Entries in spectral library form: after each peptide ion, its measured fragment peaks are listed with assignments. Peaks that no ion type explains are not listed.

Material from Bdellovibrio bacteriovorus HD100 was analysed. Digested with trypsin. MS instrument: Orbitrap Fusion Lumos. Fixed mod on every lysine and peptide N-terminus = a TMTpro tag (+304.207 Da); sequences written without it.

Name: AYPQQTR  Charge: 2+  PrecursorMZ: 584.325
175.119 26 "y1"
259.140 10 "y2-NH3"
276.167 6 "y2"
305.214 8 "tag ion"
348.257 8 "a1"
354.176 22 "int. PQQ"
376.251 47 "b1"
387.200 11 "y3-NH3"
404.226 5 "y3"
455.226 8 "int. PQQT"
511.320 13 "a2"
517.240 5 "int. YPQQ"
539.315 100 "b2"
575.816 4 "parent-NH3++"
612.310 42 "y5-NH3"
629.336 46 "y5"
736.428 7 "a4"
764.424 27 "b4"
775.372 9 "y6-NH3"
792.398 20 "y6"
892.486 9 "b5"
Estimated probability: 0.99

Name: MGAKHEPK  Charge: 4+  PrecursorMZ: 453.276
110.071 29 "imm H"
239.114 2 "int. HE-CO"
249.098 1 "int. HE-H2O"
267.109 3 "int. HE"
274.690 8 "y2++"
305.214 10 "tag ion"
378.564 7 "b5+++"
421.578 5 "b6+++"
436.255 4 "b1"
451.320 23 "y1"
493.276 8 "b2"
498.811 100 "b4++"
536.319 3 "a3"
548.373 51 "y2"
564.312 7 "b3"
567.341 9 "b5++"
631.861 4 "b6++"
659.404 3 "y6++"
677.418 2 "y3"
Estimated probability: 0.99

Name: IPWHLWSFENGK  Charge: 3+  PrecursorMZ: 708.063
305.214 57 "tag ion"
390.304 30 "a1"
418.298 100 "b1"
419.748 88 "b4++"
451.321 55 "y1"
476.290 32 "b5++"
508.340 32 "y2"
603.840 10 "b7-H2O++"
622.385 24 "y3"
701.430 63 "b3"
751.425 21 "y4"
838.490 12 "b4"
898.500 18 "y5"
985.525 29 "y6"
1171.603 16 "y7"
Estimated probability: 0.99

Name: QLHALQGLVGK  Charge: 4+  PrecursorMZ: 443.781
305.213 12 "tag ion"
342.210 86 "b3++"
377.729 100 "b4++"
433.272 10 "b1"
434.271 35 "b5++"
451.318 22 "y1"
498.299 46 "b6++"
508.340 99 "y2"
526.810 77 "b7++"
546.356 43 "b2"
607.407 12 "y3"
683.413 16 "b3"
Estimated probability: 0.99

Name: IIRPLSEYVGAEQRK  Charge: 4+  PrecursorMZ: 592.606
258.108 11 "int. GAE"
305.214 31 "tag ion"
344.245 37 "b3++"
368.243 100 "y3++"
384.258 22 "b4-NH3++"
418.298 46 "b1"
451.320 37 "y1"
496.794 11 "y6++"
557.350 36 "b7++"
627.859 26 "y8++"
638.882 30 "b8++"
670.456 31 "b3-NH3"
716.927 48 "b10++"
816.965 51 "b12++"
840.963 32 "y12++"
910.510 9 "y13-NH3++"
911.009 11 "y13-NH3++ isotope"
Estimated probability: 0.99

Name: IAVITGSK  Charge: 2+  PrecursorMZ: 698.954
305.214 36 "tag ion"
390.304 45 "a1"
418.298 99 "b1"
451.320 31 "y1"
461.340 4 "a2"
489.335 85 "b2"
538.352 16 "y2"
560.408 12 "a3"
588.404 100 "b3"
595.373 53 "y3"
673.492 6 "a4"
689.949 7 "parent-H2O++"
696.421 86 "y4"
701.488 63 "b4"
784.529 3 "b5-H2O"
802.535 26 "b5"
809.505 73 "y5"
841.545 6 "b6-H2O"
859.558 9 "b6"
908.573 29 "y6"
918.594 4 "a7"
946.591 10 "b7"
961.603 4 "y7-H2O"
979.610 71 "y7"
Estimated probability: 0.99